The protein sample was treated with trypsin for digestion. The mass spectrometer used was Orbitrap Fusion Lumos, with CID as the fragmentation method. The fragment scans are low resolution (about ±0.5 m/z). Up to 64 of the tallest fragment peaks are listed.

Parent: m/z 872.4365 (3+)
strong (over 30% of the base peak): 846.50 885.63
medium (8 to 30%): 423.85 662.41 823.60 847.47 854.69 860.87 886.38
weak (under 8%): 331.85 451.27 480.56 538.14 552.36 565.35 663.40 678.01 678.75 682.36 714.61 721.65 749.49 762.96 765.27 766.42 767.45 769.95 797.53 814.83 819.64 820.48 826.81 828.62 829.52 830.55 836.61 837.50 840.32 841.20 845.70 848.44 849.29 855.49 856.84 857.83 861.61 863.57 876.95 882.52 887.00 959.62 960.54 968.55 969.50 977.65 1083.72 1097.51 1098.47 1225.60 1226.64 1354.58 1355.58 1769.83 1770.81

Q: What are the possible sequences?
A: (+304.21)-SDGSDTTEQESTNLPSPNK(+304.21) (99%)

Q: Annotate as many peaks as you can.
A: 331.85 [y3^2], 423.85 [y5^2], 451.27 [y1], 565.35 [y2], 662.41 [y3], 663.40 [y3 13C], 678.01 [b10^2], 749.49 [y4], 762.96 [b12-H2O^2], 829.52 [y5-NH3], 830.55 [y5-NH3 13C], 846.50 [y5], 847.47 [y5 13C], 885.63 [b14^2], 959.62 [y6], 977.65 [b16^2], 1097.51 [b8], 1098.47 [b8 13C], 1225.60 [b9], 1354.58 [b10], 1355.58 [b10 13C], 1769.83 [b14], 1770.81 [b14 13C]

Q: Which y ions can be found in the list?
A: y1, y2, y3, y4, y5 and y6.

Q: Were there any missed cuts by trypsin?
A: There are none.

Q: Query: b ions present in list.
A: b8, b9, b10, b14 and b16.